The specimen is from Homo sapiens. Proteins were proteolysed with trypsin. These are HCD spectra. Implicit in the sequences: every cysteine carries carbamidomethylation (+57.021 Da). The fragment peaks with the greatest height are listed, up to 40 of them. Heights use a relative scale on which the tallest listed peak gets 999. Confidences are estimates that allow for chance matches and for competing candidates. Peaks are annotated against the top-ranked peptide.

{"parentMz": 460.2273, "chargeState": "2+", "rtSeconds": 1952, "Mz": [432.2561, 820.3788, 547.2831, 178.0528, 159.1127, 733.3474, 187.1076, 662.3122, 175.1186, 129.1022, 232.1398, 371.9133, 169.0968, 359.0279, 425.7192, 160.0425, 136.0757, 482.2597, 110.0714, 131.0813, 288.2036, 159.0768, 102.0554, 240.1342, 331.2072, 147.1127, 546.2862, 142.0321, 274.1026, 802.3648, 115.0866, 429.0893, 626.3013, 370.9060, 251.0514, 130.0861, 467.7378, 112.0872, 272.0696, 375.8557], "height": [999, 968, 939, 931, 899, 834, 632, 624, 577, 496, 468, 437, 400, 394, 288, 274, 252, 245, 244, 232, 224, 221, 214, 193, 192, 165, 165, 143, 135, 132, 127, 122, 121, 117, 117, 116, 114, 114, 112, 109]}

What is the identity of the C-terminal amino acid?
R, arginine.

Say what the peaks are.
112.0872 -> immonium R-NH3; 131.0813 -> internal-SA-CO; 159.0768 -> internal-SA; 159.1127 -> a2; 169.0968 -> b2-H2O; 175.1186 -> y1; 187.1076 -> b2; 232.1398 -> y2; 240.1342 -> b3-H2O; 274.1026 -> internal-SAD; 331.2072 -> y3; 432.2561 -> y4; 547.2831 -> y5; 662.3122 -> y6; 733.3474 -> y7; 802.3648 -> y8-H2O; 820.3788 -> y8

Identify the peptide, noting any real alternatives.
VSADN[Deamidated]TVGR
Probability: 99%
Other candidates: none found

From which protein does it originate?
Eukaryotic translation initiation factor 3 subunit F (EIF3F, O00303), residues 298 to 306.

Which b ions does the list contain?
b2.

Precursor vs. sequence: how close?
The m/z calculates to 460.2276, so the error is -0.7 ppm.